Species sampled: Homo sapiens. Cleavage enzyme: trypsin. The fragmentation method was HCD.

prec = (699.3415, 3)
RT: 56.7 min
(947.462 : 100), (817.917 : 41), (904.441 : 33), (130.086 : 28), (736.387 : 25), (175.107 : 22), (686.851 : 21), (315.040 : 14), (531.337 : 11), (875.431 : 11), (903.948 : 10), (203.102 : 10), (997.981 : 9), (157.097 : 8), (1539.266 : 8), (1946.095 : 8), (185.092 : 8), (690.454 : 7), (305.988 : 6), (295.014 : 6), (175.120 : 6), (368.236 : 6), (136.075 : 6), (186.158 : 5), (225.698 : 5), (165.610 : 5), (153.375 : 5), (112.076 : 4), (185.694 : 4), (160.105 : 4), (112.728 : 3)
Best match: TTSGDYVVMSVYFDLSRR - very strong, 99%
Bonds covered: 9 of 17; Source protein: Gamma-aminobutyric acid receptor subunit gamma-2 (GABRG2, P18507); Species: Homo sapiens
Assigned peaks:
947.462	y16²⁺
817.917	y13²⁺
736.387	y12²⁺
175.107	a2
686.851	y11²⁺
531.337	y4
875.431	y14²⁺
903.948	y15²⁺
203.102	b2
997.981	y17²⁺
185.092	b2-H2O
175.120	y1
136.075	imm. Y